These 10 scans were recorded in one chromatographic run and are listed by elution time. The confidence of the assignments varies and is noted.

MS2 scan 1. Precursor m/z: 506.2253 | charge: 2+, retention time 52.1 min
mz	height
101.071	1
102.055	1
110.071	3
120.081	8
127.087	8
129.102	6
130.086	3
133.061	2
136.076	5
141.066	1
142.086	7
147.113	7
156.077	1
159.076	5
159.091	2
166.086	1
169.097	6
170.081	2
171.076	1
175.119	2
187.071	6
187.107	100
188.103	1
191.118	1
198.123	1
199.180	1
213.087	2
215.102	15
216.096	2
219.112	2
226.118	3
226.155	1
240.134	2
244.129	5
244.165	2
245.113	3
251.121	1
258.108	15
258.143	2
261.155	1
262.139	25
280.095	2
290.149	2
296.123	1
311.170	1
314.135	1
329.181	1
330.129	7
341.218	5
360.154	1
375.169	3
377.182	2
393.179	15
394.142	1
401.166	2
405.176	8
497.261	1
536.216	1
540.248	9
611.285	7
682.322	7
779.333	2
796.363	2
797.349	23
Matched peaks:
- immonium F, 120.081
- y1-H2O, 129.102
- y1-NH3, 130.086
- y1, 147.113
- internal DA-CO, 159.076
- internal DA, 187.071
- a2, 187.107
- internal AF-CO, 191.118
- b2, 215.102
- internal AF, 219.112
- y2-H2O, 244.129
- y2-NH3, 245.113
- internal DAA, 258.108
- y2, 262.139
- internal AAF, 290.149
- b3, 330.129
- y3-H2O, 375.169
- y3, 393.179
- internal FMN[Deamidated], 394.142
- b4, 401.166
- internal DAAF, 405.176
- y4, 540.248
- y5, 611.285
- y6, 682.322
- y7-H2O, 779.333
- y7, 797.349
Likeliest peptide: DVDAAFMN[Deamidated]K
Confidence in the match: secure, 99%
Next best: none found

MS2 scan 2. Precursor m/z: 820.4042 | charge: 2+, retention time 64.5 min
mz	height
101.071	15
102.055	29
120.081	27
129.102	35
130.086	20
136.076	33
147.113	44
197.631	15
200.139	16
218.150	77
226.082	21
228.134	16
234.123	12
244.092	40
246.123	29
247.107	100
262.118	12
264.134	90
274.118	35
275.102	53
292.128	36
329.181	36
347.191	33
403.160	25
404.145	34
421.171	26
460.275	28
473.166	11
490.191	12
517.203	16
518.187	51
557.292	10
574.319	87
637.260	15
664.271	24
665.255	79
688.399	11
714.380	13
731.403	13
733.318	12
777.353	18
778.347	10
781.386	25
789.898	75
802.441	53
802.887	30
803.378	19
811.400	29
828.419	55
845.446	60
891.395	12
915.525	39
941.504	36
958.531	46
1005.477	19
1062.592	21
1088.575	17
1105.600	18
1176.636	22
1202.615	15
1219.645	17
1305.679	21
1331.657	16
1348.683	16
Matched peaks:
- a1, 101.071
- immonium E, 102.055
- immonium F, 120.081
- y1-H2O, 129.102
- y1-NH3, 130.086
- immonium Y, 136.076
- y1, 147.113
- y2-H2O, 200.139
- y2, 218.150
- internal EN-H2O, 226.082
- internal IN, 228.134
- internal NF-CO, 234.123
- internal EN, 244.092
- internal NF, 262.118
- a2, 264.134
- b2-H2O, 274.118
- b2-NH3, 275.102
- b2, 292.128
- y3-H2O, 329.181
- y3, 347.191
- b3-H2O, 403.160
- b3-NH3, 404.145
- b3, 421.171
- y4, 460.275
- b4-H2O, 517.203
- b4-NH3, 518.187
- y5-NH3, 557.292
- y5, 574.319
- b5-H2O, 664.271
- b5-NH3, 665.255
- y6-NH3, 714.380
- y6, 731.403
- b6-H2O, 777.353
- prec-H2O^2, 811.400
- y7-NH3, 828.419
- y7, 845.446
- b7-H2O, 891.395
- y8-NH3, 941.504
- y8, 958.531
- y9-NH3, 1088.575
- y9, 1105.600
- y10-NH3, 1202.615
- y10, 1219.645
- y11-NH3, 1331.657
- y11, 1348.683
Likeliest peptide: QYENFINR[Deamidated]NLEAK
Confidence in the match: secure, 98%
Next best: none found

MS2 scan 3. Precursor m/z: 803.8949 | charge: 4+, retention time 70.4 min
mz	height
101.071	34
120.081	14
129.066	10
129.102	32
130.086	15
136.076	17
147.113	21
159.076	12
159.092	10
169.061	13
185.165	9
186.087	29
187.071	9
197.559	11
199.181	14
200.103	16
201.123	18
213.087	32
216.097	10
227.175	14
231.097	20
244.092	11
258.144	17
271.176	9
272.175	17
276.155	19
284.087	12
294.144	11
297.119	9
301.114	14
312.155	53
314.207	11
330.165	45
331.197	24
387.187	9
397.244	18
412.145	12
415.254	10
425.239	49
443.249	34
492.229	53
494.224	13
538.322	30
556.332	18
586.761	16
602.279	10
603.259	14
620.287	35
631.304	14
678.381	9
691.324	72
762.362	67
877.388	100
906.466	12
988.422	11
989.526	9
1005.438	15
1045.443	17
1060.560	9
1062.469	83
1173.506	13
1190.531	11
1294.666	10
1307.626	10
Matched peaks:
- immonium Q, 101.071
- y1-H2O, 129.102
- y1-NH3, 130.086
- y1, 147.113
- internal SA, 159.076
- internal QG, 186.087
- internal DA, 187.071
- internal IL-CO, 199.181
- internal AQ, 200.103
- internal TV, 201.123
- b2-H2O, 213.087
- internal QS, 216.097
- internal IL, 227.175
- b2, 231.097
- internal DQ, 244.092
- y2-H2O, 258.144
- internal LR[Deamidated], 271.176
- y2, 276.155
- internal DQG, 301.114
- b3-H2O, 312.155
- internal TVI, 314.207
- b3, 330.165
- y3-H2O, 387.187
- a4, 415.254
- b4-H2O, 425.239
- b4, 443.249
- y4, 492.229
- y9-H2O^2, 494.224
- b5-H2O, 538.322
- b5, 556.332
- y11-H2O^2, 586.761
- y5-H2O, 602.279
- y5-NH3, 603.259
- y5, 620.287
- y6, 691.324
- y7, 762.362
- y8, 877.388
- y9-NH3, 988.422
- y9, 1005.438
- y10-NH3, 1045.443
- y10, 1062.469
- y11-NH3, 1173.506
- y11, 1190.531
Likeliest peptide: ETVILR[Deamidated]LDQGNLHTSVSSAQGQDAAQSEEK
Confidence in the match: uncertain, 40%
Next best: ETVILRLDQGN[Deamidated]LHTSVSSAQGQDAAQSEEK (outside chance, 25%); ETVILRLDQ[Deamidated]GNLHTSVSSAQGQDAAQSEEK (outside chance, 20%)

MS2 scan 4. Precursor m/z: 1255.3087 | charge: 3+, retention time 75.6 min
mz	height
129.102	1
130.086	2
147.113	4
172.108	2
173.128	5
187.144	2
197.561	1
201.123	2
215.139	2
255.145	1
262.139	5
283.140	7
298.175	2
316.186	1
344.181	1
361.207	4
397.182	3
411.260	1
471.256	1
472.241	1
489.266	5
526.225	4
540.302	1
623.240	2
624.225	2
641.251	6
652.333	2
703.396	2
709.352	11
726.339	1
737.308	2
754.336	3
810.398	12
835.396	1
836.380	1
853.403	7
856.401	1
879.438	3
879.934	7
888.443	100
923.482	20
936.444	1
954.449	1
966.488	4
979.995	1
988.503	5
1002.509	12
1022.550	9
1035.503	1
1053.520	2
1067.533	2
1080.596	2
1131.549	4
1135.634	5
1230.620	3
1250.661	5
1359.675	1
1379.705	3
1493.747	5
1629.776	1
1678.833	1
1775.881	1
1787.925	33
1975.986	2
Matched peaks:
- y1-H2O, 129.102
- y1-NH3, 130.086
- y1, 147.113
- internal SL-CO, 173.128
- internal LT-CO, 187.144
- internal SL, 201.123
- internal LT, 215.139
- y2, 262.139
- internal PGQ, 283.140
- internal SLP, 298.175
- y3-NH3, 344.181
- y3, 361.207
- internal PGQN, 397.182
- y4-H2O, 471.256
- y4-NH3, 472.241
- y4, 489.266
- internal PGQNE, 526.225
- internal PGQNED, 641.251
- y5, 652.333
- y6, 709.352
- y7, 810.398
- y16-H2O^2, 879.438
- y16-NH3^2, 879.934
- y16^2, 888.443
- y8, 923.482
- y18-NH3^2, 979.995
- y18^2, 988.503
- y9, 1022.550
- b9, 1035.503
- y10, 1135.634
- y11, 1250.661
- y12, 1379.705
- y13, 1493.747
- y15, 1678.833
- y16, 1775.881
- y18, 1975.986
Likeliest peptide: VRAGDNKYMHLKVFKSLPGQNEDLVLTGYQVDK as its M+1 isotope
Confidence in the match: favoured, 70%
Next best: VRAGDN[Deamidated]KYMHLKVFKSLPGQNEDLVLTGYQVDK (outside chance, 15%)

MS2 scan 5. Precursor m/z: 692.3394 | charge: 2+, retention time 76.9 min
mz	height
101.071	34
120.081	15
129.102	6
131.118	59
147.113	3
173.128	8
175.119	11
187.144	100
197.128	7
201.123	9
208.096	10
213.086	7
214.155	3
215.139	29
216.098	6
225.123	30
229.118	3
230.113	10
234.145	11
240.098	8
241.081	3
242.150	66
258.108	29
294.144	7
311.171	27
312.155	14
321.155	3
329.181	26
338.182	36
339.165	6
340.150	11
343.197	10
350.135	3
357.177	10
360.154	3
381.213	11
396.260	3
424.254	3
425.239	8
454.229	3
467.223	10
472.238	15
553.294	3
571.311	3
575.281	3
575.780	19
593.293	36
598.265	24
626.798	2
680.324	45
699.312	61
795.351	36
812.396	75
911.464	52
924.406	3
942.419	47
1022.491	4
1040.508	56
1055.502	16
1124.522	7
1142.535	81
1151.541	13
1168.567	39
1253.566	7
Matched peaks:
- immonium Q, 101.071
- y1, 175.119
- a2, 187.144
- b2-H2O, 197.128
- internal EV-CO, 201.123
- b2, 215.139
- internal EV, 229.118
- internal QE-CO, 230.113
- internal QE-H2O, 240.098
- internal QE, 258.108
- y2-NH3, 321.155
- y2, 338.182
- internal QEV-H2O, 339.165
- b3, 343.197
- internal QEV, 357.177
- b4-H2O, 454.229
- y3, 467.223
- b4, 472.238
- b5-H2O, 553.294
- b5, 571.311
- y9-H2O^2, 575.780
- y4, 598.265
- y5, 699.312
- y6, 812.396
- y7, 911.464
- y8-H2O, 1022.491
- y8, 1040.508
- y9-NH3, 1151.541
- y9, 1168.567
Likeliest peptide: TLQEVLTMEYR as its M+1 isotope
Confidence in the match: probable, 90%
Next best: none found
Probable co-eluting peptide: LQSLFDSPDFSK (2+), giving y1 147.113, y2 234.145, b2 242.150, b3 329.181, y3 381.213, y5 593.293, y6 680.324, y7 795.351, y8 942.419, y9 1055.502, y10 1142.535

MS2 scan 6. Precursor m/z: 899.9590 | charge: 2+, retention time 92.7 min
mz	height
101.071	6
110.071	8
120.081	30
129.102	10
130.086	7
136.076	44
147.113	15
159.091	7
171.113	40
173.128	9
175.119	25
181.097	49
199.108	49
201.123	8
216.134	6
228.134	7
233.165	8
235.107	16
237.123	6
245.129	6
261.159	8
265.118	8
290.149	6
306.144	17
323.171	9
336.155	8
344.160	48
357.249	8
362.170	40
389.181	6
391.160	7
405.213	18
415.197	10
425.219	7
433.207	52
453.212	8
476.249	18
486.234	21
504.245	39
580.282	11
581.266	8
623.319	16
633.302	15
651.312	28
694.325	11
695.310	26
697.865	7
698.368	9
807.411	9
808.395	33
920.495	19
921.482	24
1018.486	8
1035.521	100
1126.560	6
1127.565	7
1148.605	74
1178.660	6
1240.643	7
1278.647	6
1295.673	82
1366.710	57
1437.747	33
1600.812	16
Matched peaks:
- immonium Q, 101.071
- immonium F, 120.081
- immonium Y, 136.076
- a2, 171.113
- y1, 175.119
- b2-H2O, 181.097
- b2, 199.108
- internal IN, 228.134
- internal FI-CO, 233.165
- internal YA, 235.107
- internal TY-CO, 237.123
- internal FI, 261.159
- internal TY, 265.118
- internal AAF, 290.149
- internal YAA, 306.144
- internal TYA, 336.155
- b3-H2O, 344.160
- b3, 362.170
- a4, 405.213
- b4-H2O, 415.197
- b4, 433.207
- internal YAAF, 453.212
- a5, 476.249
- b5-H2O, 486.234
- b5, 504.245
- y4, 580.282
- a6, 623.319
- b6-H2O, 633.302
- b6, 651.312
- y5, 695.310
- y6, 808.395
- y7, 921.482
- y8-NH3, 1018.486
- y8, 1035.521
- y9, 1148.605
- y10-NH3, 1278.647
- y10, 1295.673
- y11, 1366.710
- y12, 1437.747
- y13, 1600.812
Likeliest peptide: PTYAAFINLLN[Deamidated]NYQR
Confidence in the match: uncertain, 40%
Next best: PTYAAFINLLNNYQ[Deamidated]R (uncertain, 40%); PTYAAFINLLNN[Deamidated]YQR (outside chance, 15%)

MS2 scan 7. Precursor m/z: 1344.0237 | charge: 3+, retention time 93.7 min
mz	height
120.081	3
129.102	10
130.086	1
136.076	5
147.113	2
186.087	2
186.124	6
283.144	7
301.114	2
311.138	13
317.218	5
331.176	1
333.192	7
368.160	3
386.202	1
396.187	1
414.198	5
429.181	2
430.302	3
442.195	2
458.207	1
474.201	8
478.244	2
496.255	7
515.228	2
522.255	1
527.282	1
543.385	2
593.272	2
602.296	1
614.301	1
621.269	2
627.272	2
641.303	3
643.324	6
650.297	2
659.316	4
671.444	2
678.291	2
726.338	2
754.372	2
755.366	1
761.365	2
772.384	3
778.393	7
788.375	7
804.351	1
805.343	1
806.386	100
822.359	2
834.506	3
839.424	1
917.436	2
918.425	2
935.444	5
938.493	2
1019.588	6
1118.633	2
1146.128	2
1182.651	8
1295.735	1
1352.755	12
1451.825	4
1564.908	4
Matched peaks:
- immonium F, 120.081
- y1-H2O, 129.102
- y1-NH3, 130.086
- immonium Y, 136.076
- y1, 147.113
- internal GQ, 186.087
- internal GK, 186.124
- a2, 283.144
- internal DGQ, 301.114
- b2, 311.138
- y3, 317.218
- internal FGK, 333.192
- internal YFG, 368.160
- internal GQIS, 386.202
- internal LDGQ, 414.198
- y4, 430.302
- internal PSQE, 442.195
- internal FYF, 458.207
- b3, 474.201
- internal YFGK, 496.255
- internal FYFG, 515.228
- y5, 543.385
- a4, 593.272
- b4, 621.269
- internal PSQEGQ, 627.272
- a5, 650.297
- y6, 671.444
- b5, 678.291
- a6, 778.393
- b6-H2O, 788.375
- b6, 806.386
- y7, 834.506
- y9, 1019.588
- y10, 1182.651
- y11, 1295.735
- y12, 1352.755
- y13, 1451.825
- y14, 1564.908
Likeliest peptide: YFYFGKLDGQISSAYPSQEGQVLVGIYGQYQLLGIK
Confidence in the match: probable, 90%
Next best: none found

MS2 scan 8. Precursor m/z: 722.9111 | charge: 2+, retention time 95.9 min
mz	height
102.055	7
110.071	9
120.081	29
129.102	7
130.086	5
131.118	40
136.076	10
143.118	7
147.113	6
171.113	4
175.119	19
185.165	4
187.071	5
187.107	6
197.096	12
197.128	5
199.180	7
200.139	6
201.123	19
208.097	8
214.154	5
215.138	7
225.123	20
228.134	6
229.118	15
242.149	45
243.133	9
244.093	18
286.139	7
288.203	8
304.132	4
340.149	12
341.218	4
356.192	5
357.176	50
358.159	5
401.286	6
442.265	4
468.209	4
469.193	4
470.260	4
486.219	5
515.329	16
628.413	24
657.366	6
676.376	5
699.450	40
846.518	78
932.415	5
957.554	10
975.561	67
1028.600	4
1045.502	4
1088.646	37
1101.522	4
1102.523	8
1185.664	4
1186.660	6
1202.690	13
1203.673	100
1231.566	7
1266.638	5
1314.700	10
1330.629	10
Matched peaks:
- immonium E, 102.055
- immonium F, 120.081
- y1, 175.119
- internal LN-CO, 200.139
- internal N[Deamidated]L-CO, 201.123
- a2, 214.154
- internal LE-CO, 215.138
- b2-NH3, 225.123
- internal LN, 228.134
- internal N[Deamidated]L, 229.118
- b2, 242.149
- internal LE, 243.133
- internal QN[Deamidated], 244.093
- y2, 288.203
- b3-NH3, 340.149
- internal LNL, 341.218
- b3, 357.176
- internal N[Deamidated]LE, 358.159
- y3, 401.286
- a4, 442.265
- b4, 470.260
- internal QN[Deamidated]LE, 486.219
- y4, 515.329
- y5, 628.413
- y11-H2O^2, 657.366
- y6, 699.450
- y7, 846.518
- y8-H2O, 957.554
- y8, 975.561
- y9, 1088.646
- y10-H2O, 1185.664
- y10, 1203.673
- y11-NH3, 1314.700
Likeliest peptide: LQN[Deamidated]LEFALNLLR
Confidence in the match: secure, 99%
Next best: none found

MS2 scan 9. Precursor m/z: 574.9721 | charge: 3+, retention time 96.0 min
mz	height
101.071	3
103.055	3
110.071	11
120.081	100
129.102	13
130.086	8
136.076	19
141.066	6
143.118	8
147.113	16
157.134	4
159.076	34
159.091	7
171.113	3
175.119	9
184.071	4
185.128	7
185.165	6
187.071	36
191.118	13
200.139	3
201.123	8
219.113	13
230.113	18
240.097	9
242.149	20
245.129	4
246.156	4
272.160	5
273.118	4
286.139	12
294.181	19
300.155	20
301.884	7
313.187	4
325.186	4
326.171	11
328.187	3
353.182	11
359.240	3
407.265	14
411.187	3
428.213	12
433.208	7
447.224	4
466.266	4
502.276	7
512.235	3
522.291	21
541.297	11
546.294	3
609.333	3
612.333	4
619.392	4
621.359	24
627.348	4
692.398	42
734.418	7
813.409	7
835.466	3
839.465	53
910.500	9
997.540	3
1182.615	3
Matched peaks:
- immonium Q, 101.071
- immonium F, 120.081
- y1-H2O, 129.102
- y1-NH3, 130.086
- internal AV-CO, 143.118
- y1, 147.113
- internal AL-CO, 157.134
- a2, 159.076
- internal AV, 171.113
- internal AL, 185.128
- b2, 187.071
- internal AF-CO, 191.118
- internal AF, 219.113
- internal LQ, 242.149
- a3, 272.160
- internal ANS, 273.118
- internal AVD, 286.139
- y2, 294.181
- b3, 300.155
- internal ALQ, 313.187
- internal VDL, 328.187
- y3, 407.265
- b4-NH3, 411.187
- b4, 428.213
- internal FAVD, 433.208
- y4, 522.291
- b5, 541.297
- b6, 612.333
- y5, 621.359
- y6, 692.398
- b8, 813.409
- y7, 839.465
- y8, 910.500
- y9, 997.540
- y11, 1182.615
Likeliest peptide: DALQLANSAFAVDLFK
Confidence in the match: secure, 99%
Next best: none found

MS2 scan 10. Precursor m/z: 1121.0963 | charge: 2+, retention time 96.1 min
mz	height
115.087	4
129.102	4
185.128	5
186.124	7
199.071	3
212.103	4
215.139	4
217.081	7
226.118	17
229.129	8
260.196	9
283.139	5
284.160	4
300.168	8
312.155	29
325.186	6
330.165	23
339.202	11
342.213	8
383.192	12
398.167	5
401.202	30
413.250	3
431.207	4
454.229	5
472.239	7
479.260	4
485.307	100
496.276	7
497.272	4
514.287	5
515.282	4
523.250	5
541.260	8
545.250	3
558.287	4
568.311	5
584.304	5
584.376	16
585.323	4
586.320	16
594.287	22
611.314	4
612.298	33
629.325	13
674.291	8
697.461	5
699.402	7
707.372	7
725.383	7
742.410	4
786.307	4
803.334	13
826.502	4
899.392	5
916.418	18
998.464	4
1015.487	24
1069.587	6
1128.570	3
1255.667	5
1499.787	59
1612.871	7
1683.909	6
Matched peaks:
- y1-H2O, 129.102
- internal IA, 185.128
- b2-H2O, 199.071
- internal TI, 215.139
- b2, 217.081
- internal PQ, 226.118
- internal AR[Deamidated], 229.129
- y2, 260.196
- internal AR[Deamidated]A, 300.168
- b3-H2O, 312.155
- internal VPQ, 325.186
- b3, 330.165
- internal PQI, 339.202
- internal IAR[Deamidated], 342.213
- b4-H2O, 383.192
- b4, 401.202
- internal IAR[Deamidated]A, 413.250
- internal PFW, 431.207
- y4, 485.307
- b5-NH3, 541.260
- internal PFWN, 545.250
- b5, 558.287
- y5, 584.376
- b6-H2O, 611.314
- b6-NH3, 612.298
- b6, 629.325
- internal PFWNE, 674.291
- y6, 697.461
- b7-NH3, 725.383
- b7, 742.410
- internal PFWNEE, 803.334
- y7, 826.502
- y9, 1069.587
- y10, 1255.667
- y12, 1499.787
- y13, 1612.871
- y14, 1683.909
Likeliest peptide: DTIAR[Deamidated]ALPFWNEEIVPQIK
Confidence in the match: secure, 99%
Next best: none found

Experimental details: The sample comes from Homo sapiens. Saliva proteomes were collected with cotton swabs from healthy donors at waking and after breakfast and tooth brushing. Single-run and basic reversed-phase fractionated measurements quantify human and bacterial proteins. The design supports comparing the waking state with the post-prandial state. Sample details: material: saliva; clinical group: healthy; fraction: 7. Proteolysis was carried out with trypsin. The spectra were recorded with HCD fragmentation.